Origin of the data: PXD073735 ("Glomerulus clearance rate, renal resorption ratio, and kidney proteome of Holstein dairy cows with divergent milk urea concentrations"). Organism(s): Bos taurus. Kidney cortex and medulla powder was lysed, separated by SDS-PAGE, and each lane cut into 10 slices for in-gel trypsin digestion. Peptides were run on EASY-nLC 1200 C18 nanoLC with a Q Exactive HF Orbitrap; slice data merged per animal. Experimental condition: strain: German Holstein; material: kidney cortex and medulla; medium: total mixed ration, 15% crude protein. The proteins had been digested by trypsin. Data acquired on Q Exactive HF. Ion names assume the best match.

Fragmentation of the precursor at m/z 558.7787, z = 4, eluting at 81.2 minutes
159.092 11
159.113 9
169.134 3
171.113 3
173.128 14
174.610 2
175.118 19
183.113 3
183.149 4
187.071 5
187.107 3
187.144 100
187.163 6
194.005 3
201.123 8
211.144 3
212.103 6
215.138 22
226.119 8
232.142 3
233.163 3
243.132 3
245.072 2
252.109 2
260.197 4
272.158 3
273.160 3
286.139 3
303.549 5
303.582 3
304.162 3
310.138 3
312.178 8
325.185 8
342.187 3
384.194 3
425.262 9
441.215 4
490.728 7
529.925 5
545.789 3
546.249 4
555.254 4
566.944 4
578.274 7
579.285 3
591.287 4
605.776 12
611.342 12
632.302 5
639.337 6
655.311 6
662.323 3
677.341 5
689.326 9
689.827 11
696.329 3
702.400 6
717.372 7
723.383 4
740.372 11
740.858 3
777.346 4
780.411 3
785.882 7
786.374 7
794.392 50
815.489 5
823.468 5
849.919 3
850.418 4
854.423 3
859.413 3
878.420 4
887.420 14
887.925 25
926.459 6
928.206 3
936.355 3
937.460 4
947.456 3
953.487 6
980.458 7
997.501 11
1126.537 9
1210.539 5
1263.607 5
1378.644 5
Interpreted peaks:
ion	m/z
y1	175.12
y2	312.18
y3	425.26
y4	611.34
y5	740.37
y6	926.46
y7	997.50
y8	1126.54
y9	1263.61
y9²⁺	632.30
y10²⁺	689.33
y12²⁺	794.39
y12³⁺	529.93
y14²⁺	887.42
y16²⁺	980.46
b2	215.14
b3	272.16
y8-NH3²⁺	555.25
y12-NH3²⁺	785.88
y13-H2O²⁺	849.92
y13-NH3²⁺	850.42
y14-H2O²⁺	878.42
a2	187.14
internal-SV-CO	159.11
internal-LG	171.11
internal-PI-CO	183.15
internal-GE	187.07
internal-SV	187.11
internal-PI	211.14
internal-NH	252.11
internal-VGE	286.14
internal-PIN	325.19
internal-PINHE	591.29
internal-PINHEA	662.32
Imm-W	159.09
y10²⁺ iso1	689.83
y14²⁺ iso1	887.93
Putative peptide: TLGSVGEPINHEAWEWLHR picked at isotope +1 (likely)
Measured neutral mass: 2231.086 Da (M+1 peak)